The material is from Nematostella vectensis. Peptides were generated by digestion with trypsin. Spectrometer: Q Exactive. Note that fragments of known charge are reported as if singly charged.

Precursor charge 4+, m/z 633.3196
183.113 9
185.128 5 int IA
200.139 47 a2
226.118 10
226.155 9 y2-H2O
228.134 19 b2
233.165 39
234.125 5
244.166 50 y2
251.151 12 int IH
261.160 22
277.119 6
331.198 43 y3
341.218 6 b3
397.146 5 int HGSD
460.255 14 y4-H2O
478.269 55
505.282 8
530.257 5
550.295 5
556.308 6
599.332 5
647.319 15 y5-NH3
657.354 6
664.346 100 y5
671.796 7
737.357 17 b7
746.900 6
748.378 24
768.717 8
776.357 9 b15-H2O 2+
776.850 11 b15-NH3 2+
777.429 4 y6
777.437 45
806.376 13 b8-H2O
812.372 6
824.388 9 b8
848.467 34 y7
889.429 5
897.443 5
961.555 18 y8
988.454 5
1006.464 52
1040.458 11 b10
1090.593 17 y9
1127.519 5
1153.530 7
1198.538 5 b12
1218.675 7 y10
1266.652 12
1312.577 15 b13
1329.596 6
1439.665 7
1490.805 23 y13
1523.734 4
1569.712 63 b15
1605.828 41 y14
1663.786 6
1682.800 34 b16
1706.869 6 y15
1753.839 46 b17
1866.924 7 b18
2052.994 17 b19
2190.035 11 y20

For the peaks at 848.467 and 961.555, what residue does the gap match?
The gap is 113.088, which matches leucine or isoleucine (L/I), residue mass 113.084.

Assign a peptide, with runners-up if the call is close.
#1 NIIHGSDSTDSANKEIALWFSPK, probability 99%